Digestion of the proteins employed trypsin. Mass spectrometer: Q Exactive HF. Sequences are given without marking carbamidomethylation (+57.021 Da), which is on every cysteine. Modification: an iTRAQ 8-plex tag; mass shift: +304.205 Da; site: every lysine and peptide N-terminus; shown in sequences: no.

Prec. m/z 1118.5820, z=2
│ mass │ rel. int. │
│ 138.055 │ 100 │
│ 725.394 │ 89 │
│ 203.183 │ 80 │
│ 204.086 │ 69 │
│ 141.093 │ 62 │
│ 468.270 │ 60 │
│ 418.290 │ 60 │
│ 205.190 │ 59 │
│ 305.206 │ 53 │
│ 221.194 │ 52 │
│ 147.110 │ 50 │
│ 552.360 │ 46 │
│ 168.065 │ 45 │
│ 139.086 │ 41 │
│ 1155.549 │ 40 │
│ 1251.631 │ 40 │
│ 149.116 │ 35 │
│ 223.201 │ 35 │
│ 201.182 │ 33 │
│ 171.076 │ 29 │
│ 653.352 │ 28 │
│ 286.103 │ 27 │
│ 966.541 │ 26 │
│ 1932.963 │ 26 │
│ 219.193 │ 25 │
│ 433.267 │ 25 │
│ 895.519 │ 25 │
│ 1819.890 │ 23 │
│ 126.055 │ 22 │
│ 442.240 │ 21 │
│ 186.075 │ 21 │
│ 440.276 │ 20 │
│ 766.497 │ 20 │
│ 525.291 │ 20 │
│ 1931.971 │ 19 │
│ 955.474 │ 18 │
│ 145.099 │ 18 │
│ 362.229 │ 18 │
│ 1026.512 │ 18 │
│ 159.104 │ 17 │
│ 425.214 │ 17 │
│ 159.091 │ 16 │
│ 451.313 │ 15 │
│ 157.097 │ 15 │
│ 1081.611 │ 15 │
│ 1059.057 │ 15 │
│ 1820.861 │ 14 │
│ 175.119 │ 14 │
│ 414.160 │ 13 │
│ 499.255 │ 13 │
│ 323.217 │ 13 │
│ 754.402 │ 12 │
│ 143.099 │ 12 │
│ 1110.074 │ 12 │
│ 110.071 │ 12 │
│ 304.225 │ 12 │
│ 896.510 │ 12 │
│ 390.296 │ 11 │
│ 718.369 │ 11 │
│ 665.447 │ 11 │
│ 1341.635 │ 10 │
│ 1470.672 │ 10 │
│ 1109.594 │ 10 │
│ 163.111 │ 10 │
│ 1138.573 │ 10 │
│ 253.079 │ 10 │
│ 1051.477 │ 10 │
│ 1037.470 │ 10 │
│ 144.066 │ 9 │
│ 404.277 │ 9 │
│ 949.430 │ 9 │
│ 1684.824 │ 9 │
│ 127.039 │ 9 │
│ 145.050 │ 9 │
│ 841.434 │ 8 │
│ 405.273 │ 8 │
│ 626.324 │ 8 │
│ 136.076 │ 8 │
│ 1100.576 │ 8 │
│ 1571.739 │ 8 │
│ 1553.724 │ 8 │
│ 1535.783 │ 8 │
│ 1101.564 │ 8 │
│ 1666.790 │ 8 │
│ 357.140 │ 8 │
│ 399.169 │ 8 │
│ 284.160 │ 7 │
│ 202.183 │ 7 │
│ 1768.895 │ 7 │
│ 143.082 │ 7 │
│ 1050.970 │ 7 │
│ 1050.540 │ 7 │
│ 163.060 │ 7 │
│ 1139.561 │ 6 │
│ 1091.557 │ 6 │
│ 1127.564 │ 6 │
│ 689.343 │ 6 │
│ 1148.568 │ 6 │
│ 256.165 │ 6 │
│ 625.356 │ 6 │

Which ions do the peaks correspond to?
552.360 y2 +KT, 665.447 y3 +I, 766.497 y4 +T, 1081.611 y6 +WE, 1768.895 y13, 468.270 b1 +Y, 525.291 b2 +G, 653.352 b3 +Q, 754.402 b4 +T, 841.434 b5 +S, 955.474 b6 +N, 1026.512 b7 +A, 1155.549 b8 +E, 1341.635 b9 +W, 1470.672 b10 +E, 1571.739 b11 +T, 1684.824 b12 +I, 1059.057 b13^2+ +K, 1553.724 b11-18, 1666.790 b12-18, 1050.540 b13-17^2+, 440.276 a1, 625.356 a3, 1127.564 a8, 1109.594 prec-18^2+, 1110.074 prec-17^2+, 136.076 Y immonium, 159.091 W immonium

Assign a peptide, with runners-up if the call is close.
YGQTSNAEWETIKT
Reliability: firm, 99%

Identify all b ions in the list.
b1, b2, b3, b4, b5, b6, b7, b8, b9, b10, b11, b12 and b13.